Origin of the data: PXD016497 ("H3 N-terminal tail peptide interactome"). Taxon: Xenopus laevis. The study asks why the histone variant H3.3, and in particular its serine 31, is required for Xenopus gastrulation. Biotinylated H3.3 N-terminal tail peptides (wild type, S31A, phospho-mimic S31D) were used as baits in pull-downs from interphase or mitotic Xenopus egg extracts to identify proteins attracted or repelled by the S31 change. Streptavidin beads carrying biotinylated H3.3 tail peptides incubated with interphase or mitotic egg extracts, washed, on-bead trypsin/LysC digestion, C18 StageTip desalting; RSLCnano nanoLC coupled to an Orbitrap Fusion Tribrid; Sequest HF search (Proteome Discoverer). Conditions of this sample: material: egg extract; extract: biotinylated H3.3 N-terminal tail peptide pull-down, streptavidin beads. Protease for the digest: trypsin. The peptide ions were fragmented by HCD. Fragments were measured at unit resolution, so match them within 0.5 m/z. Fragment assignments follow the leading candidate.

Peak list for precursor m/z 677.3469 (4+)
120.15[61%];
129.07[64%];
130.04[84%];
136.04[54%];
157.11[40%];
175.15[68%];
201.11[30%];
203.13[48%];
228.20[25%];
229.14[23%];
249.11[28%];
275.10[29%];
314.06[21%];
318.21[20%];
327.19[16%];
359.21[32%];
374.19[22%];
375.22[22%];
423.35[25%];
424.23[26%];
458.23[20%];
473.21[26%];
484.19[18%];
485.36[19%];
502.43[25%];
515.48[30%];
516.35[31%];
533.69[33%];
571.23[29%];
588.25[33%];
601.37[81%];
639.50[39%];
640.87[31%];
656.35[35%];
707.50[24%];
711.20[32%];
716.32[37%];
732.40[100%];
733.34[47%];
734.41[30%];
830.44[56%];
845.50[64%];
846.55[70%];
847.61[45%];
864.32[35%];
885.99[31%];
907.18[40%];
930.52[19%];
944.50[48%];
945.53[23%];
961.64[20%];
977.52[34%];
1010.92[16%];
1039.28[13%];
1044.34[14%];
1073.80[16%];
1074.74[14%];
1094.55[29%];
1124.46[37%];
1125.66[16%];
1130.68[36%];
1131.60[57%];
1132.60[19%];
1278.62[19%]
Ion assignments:
275.10	y2 +KK
374.19	y3 +V
502.43	y4 +Q
601.37	y5 +V
732.40	y6 +M
845.50	y7 +I
423.35	y7^2
944.50	y8 +V
1130.68	y10 +GE
639.50	y11^2 +F
1124.46	y19^2
203.13	b2 +TT
1094.55	b9
129.07	y1-H2O
485.36	y4-NH3
314.06	b3-H2O
175.15	a2
120.15	Imm-F
136.04	Imm-Y
945.53	y8 isotope
Match: TTEQDLKDYFSTFGEVIMVQVKK (0.99)
Molecular formula: C122H192N28O39S; Share of listed intensity explained: 40%; Bond coverage: 12 of 22